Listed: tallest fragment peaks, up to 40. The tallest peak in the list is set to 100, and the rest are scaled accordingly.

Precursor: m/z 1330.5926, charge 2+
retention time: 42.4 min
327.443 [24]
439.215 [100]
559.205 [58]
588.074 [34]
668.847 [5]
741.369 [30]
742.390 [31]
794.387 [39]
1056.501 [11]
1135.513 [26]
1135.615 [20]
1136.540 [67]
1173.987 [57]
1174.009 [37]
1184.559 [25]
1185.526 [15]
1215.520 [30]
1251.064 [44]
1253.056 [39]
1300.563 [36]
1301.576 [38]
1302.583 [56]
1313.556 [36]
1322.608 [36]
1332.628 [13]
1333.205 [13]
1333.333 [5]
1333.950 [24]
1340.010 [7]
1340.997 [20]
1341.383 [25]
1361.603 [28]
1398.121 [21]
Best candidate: ALEPTTQWQEDPEPEDQNLYEK (90%)
Theoretical neutral mass: 2659.1926 Da; Share of listed intensity explained: 33%; Precursor neutral mass: 2659.171 Da
Fragment ions: 439.215 y3; 559.205 WQED internal; 794.387 y6; 1174.009 y19(2+); 741.369 b7; 1361.603 y11; 1135.513 y9; 1184.559 b10

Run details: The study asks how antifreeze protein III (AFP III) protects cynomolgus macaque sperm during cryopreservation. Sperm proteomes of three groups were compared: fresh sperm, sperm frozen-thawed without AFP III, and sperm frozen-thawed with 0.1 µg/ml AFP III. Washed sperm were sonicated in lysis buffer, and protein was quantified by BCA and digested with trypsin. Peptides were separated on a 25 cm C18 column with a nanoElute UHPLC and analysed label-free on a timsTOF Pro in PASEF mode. Peptides were produced with trypsin as the protease. Analysis was carried out on timsTOF Pro.